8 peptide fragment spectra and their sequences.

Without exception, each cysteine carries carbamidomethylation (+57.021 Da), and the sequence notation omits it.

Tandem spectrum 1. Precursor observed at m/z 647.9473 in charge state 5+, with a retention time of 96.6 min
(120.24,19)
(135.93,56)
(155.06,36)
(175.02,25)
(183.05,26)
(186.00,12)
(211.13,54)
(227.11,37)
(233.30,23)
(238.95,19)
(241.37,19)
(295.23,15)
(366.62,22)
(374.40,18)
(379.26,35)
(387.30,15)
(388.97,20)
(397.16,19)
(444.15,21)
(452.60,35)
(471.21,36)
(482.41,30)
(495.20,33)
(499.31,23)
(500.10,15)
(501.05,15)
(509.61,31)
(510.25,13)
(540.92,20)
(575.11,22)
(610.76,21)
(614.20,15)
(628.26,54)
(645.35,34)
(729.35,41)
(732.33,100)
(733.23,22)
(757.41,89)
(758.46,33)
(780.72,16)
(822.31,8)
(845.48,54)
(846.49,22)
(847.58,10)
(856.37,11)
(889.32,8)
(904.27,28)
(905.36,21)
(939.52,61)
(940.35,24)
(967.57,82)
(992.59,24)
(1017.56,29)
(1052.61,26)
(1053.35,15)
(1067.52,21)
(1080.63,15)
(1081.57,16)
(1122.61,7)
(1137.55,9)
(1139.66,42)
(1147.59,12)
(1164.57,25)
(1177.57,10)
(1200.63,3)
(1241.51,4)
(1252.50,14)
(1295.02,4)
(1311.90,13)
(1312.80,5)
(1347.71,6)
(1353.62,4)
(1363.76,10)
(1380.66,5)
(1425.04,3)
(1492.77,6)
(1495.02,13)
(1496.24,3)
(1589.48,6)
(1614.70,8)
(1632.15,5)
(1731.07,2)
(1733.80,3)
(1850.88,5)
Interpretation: ERGGVEEPLLPGVGLTHNQLFFLSYAHVR
P(correct): 99%
Next best: none found
Formula: C148H227N41O41; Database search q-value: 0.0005; Protein: Phosphate-regulating neutral endopeptidase PHEX isoform X1 (phex, A0AC58IPQ3); Protein positions: 660-688; Taxon: Danio rerio; Observed mass: 3234.700 Da
Fragment annotation: 120.24 (imm. F); 135.93 (imm. Y); 175.02 (y1); 379.26 (b7^2); 482.41 (y4); 499.31 (b5); 540.92 (b10^2); 628.26 (b6); 645.35 (y5); 729.35 (a7); 732.33 (y6); 733.23 (y6+i); 757.41 (b7); 758.46 (b7+i); 845.48 (y7); 846.49 (y7+i); 939.52 (a9); 967.57 (b9); 992.59 (y8); 1052.61 (a10); 1080.63 (b10); 1139.66 (y9); 1177.57 (b11); 1363.76 (y11-NH3); 1380.66 (y11); 1614.70 (y13-NH3)

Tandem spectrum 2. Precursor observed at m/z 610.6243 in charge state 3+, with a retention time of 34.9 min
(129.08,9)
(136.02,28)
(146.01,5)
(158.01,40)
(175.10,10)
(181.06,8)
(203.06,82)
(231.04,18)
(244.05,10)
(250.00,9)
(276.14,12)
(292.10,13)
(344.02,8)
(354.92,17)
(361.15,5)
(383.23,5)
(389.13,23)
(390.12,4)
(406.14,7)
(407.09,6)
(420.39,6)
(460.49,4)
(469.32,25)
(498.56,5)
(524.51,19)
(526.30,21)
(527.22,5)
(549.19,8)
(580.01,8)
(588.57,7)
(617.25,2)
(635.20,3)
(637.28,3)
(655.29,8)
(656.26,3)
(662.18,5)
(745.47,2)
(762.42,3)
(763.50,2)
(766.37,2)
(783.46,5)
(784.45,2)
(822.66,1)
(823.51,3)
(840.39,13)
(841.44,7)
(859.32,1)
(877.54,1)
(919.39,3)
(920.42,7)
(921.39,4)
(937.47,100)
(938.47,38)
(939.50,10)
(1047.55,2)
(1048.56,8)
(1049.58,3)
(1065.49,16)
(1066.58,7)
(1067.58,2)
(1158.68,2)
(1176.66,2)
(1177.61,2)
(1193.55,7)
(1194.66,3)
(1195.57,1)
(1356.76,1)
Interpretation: MVENYQQPGQEHITR
P(correct): 99%
Next best: none found
Formula: C77H120N24O26S; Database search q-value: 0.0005; Protein: Tetraspanin (cd151, A0A8M2BLG9); Protein positions: 137-151; Taxon: Danio rerio; Observed mass: 1828.851 Da
Fragment annotation: 136.02 (imm. Y); 158.01 (y1-NH3); 175.10 (y1); 203.06 (a2); 231.04 (b2); 276.14 (y2); 389.13 (y3); 390.12 (y3+i); 469.32 (y8^2); 524.51 (b9^2 or y9-H2O^2); 526.30 (y4); 527.22 (y4+i); 655.29 (y5); 656.26 (y5+i); 766.37 (y6-NH3); 783.46 (y6); 784.45 (y6+i); 840.39 (y7); 841.44 (y7+i); 920.42 (y8-NH3); 921.39 (y8-NH3+i); 937.47 (y8); 938.47 (y8+i); 1065.49 (y9); 1066.58 (y9+i); 1193.55 (y10); 1194.66 (y10+i); 1356.76 (y11)

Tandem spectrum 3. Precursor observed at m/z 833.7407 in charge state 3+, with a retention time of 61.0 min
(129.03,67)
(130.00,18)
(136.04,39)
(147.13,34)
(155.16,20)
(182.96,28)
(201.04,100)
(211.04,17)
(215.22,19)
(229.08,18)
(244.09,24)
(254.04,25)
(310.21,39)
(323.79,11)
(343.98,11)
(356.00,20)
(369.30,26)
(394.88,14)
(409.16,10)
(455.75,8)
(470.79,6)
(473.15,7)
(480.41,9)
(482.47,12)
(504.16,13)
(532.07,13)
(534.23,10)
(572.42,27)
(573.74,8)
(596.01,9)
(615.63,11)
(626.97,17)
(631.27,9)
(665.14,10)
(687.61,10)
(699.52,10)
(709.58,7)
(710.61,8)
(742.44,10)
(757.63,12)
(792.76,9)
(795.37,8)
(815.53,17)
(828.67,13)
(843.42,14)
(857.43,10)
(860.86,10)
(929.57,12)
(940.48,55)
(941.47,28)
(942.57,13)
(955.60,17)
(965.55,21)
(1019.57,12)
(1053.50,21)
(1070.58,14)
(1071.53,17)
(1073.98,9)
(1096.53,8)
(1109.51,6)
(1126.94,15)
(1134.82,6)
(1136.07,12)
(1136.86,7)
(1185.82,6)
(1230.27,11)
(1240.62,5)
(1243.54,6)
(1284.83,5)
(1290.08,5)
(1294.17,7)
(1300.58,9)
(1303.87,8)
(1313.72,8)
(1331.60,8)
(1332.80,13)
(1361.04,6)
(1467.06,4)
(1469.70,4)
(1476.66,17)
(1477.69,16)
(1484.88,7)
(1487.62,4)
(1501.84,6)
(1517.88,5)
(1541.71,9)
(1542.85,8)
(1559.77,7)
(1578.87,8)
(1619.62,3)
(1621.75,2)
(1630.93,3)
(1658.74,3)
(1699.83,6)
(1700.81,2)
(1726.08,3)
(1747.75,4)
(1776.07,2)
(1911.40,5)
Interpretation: EVTLEDRLDKACEPGVDYVYK
P(correct): 99%
Next best: none found
Formula: C109H171N27O38S; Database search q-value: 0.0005; Protein: Complement C3 (C3, Q2UVX4); Protein positions: 1524-1544; Taxon: Bos taurus; Observed mass: 2498.200 Da
Fragment annotation: 129.03 (y1-H2O); 136.04 (imm. Y); 147.13 (y1); 201.04 (a2); 211.04 (b2-H2O); 229.08 (b2); 310.21 (y2); 409.16 (y3); 470.79 (y8^2); 572.42 (y4); 615.63 (y10^2); 626.97 (b11-H2O^2); 843.42 (y7 or b7); 857.43 (b15^2); 940.48 (y8); 941.47 (y8+i); 955.60 (b17-H2O^2 or y16-H2O^2); 1053.50 (b9-H2O); 1071.53 (b9); 1136.07 (y19^2); 1185.82 (y20^2); 1300.58 (y11); 1541.71 (b13-H2O); 1542.85 (b13-H2O+i); 1559.77 (b13)

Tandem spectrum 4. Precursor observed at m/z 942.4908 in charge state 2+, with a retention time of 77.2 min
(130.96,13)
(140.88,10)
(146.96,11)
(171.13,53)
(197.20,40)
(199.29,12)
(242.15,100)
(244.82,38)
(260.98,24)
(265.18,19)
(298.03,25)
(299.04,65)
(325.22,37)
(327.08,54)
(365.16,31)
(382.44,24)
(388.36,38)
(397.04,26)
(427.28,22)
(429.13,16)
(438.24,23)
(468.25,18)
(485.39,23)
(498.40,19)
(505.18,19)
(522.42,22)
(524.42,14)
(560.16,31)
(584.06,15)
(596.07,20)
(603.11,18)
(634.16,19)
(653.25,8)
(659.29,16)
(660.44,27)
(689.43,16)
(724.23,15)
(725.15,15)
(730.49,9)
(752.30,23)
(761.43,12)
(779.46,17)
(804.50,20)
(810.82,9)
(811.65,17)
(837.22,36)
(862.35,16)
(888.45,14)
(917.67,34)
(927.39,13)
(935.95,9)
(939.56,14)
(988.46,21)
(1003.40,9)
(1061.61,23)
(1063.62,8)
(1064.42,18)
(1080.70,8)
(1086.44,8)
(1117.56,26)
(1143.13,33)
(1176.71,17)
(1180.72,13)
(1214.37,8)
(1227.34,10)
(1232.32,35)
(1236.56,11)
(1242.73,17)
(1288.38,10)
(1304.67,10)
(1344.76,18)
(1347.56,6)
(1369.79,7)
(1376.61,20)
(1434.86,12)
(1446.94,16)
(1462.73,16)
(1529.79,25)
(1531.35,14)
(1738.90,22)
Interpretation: IGAIGQINEALDEGDLQK
P(correct): 99%
Next best: none found
Formula: C80H134N22O30; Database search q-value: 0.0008; Protein: Ras GTPase-activating-like protein IQGAP1 isoform X1 (iqgap1, A0AC58FXE0); Protein positions: 538-555; Taxon: Danio rerio; Observed mass: 1882.967 Da
Fragment annotation: 171.13 (b2); 242.15 (b3); 388.36 (y3); 522.42 (b6-H2O); 560.16 (y5); 653.25 (b7); 689.43 (y6); 804.50 (y7); 917.67 (y8); 939.56 (a10); 988.46 (y9); 1063.62 (b11-NH3); 1080.70 (b11); 1117.56 (y10); 1344.76 (y12); 1529.79 (y14)

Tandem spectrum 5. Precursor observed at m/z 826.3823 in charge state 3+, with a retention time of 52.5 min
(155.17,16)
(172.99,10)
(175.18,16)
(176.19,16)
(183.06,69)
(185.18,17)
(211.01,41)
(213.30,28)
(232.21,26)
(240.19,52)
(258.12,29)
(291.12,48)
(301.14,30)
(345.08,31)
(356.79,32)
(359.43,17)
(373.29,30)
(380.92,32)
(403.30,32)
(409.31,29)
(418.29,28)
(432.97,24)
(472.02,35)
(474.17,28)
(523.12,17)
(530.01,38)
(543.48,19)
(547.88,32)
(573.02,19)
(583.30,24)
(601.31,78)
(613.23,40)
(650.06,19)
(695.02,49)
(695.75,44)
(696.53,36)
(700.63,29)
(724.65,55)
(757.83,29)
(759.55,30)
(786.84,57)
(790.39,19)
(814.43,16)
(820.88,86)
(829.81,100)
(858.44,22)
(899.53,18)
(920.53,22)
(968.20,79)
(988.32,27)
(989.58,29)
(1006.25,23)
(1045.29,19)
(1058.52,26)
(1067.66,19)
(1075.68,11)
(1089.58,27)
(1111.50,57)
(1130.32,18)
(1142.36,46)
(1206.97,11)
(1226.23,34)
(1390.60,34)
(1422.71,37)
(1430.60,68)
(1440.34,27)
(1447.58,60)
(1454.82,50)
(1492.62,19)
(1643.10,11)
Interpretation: GSLSTVCDPIGGQCQCRPNVSGK
P(correct): 90%
Next best: none found
Formula: C98H165N33O36S3; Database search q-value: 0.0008; Protein: Laminin subunit beta-1b precursor (lamb1b, F1REL9); Protein positions: 765-787; Taxon: Danio rerio; Observed mass: 2476.125 Da
Fragment annotation: 240.19 (b3-H2O); 258.12 (b3); 291.12 (y3); 301.14 (y6^2); 345.08 (b4); 373.29 (y4-NH3); 418.29 (a5); 573.02 (b12^2); 583.30 (y6-H2O); 601.31 (y6); 695.75 (y12^2); 724.65 (y13^2); 829.81 (y15^2); 899.53 (y8-H2O or b9-H2O); 1045.29 (y9); 1390.60 (y12); 1447.58 (y13)

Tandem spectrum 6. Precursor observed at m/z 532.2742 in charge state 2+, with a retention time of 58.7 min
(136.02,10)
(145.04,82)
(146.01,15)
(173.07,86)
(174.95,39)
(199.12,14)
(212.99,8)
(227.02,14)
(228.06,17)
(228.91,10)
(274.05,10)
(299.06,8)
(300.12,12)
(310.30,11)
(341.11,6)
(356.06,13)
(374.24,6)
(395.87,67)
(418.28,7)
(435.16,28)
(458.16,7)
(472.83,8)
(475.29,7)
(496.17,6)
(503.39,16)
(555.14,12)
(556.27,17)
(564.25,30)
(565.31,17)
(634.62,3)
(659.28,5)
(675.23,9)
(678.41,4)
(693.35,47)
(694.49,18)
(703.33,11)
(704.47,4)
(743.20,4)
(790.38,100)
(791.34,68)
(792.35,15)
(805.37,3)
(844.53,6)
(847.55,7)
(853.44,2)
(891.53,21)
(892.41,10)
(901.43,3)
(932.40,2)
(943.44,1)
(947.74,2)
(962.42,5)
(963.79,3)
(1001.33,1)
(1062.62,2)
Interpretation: TATPEEFIR
P(correct): 99%
Next best: none found
Formula: C47H74N12O16; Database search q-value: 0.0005; Protein: Talin-1 isoform X1 (tln1, A0A8M2B1K5); Protein positions: 2186-2194; Taxon: Danio rerio; Observed mass: 1062.534 Da
Fragment annotation: 145.04 (a2); 173.07 (b2); 174.95 (y1); 274.05 (b3); 395.87 (y6^2); 418.28 (y3-NH3); 435.16 (y3); 472.83 (y8-H2O^2); 564.25 (y4); 675.23 (y5-H2O); 693.35 (y5); 694.49 (y5+i); 790.38 (y6); 891.53 (y7); 892.41 (y7+i); 962.42 (y8)

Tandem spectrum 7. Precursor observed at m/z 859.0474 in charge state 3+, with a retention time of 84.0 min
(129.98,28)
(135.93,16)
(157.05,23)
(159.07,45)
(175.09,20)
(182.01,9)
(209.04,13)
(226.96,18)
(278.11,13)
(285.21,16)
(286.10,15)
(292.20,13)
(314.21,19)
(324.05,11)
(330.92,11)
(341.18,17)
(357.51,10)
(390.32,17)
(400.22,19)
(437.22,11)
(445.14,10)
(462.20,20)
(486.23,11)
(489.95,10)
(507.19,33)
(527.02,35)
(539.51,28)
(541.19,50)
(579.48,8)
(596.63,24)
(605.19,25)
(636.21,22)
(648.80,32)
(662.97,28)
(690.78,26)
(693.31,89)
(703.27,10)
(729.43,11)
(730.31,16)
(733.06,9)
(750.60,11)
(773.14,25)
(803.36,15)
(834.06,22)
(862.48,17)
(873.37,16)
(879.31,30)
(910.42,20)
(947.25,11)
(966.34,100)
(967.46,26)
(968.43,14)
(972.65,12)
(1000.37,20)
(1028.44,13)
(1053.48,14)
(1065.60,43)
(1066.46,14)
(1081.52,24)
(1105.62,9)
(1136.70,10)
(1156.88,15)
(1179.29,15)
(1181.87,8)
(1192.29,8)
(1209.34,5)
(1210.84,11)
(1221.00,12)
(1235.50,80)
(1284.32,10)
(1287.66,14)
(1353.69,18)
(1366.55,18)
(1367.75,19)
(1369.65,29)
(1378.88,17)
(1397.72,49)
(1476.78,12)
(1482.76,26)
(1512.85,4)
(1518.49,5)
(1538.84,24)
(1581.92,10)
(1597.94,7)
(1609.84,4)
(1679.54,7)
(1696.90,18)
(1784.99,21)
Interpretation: SPYNNRWYQMGIVSWGEGCDR
P(correct): 99%
Next best: none found
Formula: C112H159N33O34S2; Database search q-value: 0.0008; Protein: Prothrombin (F2, P00735); Protein positions: 579-599; Taxon: Bos taurus; Observed mass: 2574.120 Da
Fragment annotation: 135.93 (imm. Y); 157.05 (a2); 159.07 (imm. W); 175.09 (y1); 445.14 (b4-NH3); 462.20 (b4); 507.19 (y4); 541.19 (b8^2); 605.19 (b9^2); 636.21 (y5); 693.31 (y6); 879.31 (y7); 966.34 (y8); 967.46 (y8+i); 1000.37 (y16^2); 1053.48 (a8); 1065.60 (y9); 1066.46 (y9+i); 1081.52 (b8); 1105.62 (y18-H2O^2); 1209.34 (b9); 1235.50 (y11); 1366.55 (y12); 1367.75 (y12+i); 1397.72 (b11); 1609.84 (b13); 1696.90 (b14)

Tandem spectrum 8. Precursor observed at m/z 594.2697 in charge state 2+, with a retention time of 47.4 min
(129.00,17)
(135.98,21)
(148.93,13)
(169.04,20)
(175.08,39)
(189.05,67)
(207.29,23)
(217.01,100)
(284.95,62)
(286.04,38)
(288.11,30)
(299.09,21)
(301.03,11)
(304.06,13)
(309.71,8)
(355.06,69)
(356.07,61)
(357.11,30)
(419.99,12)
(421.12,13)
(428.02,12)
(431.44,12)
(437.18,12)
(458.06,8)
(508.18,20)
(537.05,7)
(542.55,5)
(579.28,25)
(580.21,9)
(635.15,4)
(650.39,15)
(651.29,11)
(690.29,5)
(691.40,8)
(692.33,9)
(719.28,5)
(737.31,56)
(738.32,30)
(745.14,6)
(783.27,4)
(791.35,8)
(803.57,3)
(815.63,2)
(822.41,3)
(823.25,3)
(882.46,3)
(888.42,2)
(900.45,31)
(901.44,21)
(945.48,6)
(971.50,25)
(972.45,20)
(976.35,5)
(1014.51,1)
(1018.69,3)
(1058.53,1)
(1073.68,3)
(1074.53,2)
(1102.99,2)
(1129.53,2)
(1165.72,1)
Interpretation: SEAYSAAAFDR
P(correct): 99%
Next best: none found
Formula: C51H74N14O19; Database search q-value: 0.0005; Protein: Laminin alpha 4 (lama4, Q2TJF5); Protein positions: 824-834; Taxon: Danio rerio; Observed mass: 1186.525 Da
Fragment annotation: 135.98 (imm. Y); 175.08 (y1); 189.05 (a2); 217.01 (b2); 288.11 (b3); 437.18 (y3); 508.18 (y4); 579.28 (y5); 580.21 (y5+i); 650.39 (y6); 719.28 (y7-H2O); 737.31 (y7); 738.32 (y7+i); 882.46 (y8-H2O); 900.45 (y8); 901.44 (y8+i); 971.50 (y9); 972.45 (y9+i)

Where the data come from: The sample analysed here came from Danio rerio. Protease used: trypsin. The instrument in this experiment was LTQ Orbitrap; ions were fragmented by HCD. Low-resolution MS/MS; allow 0.5 m/z on fragment masses.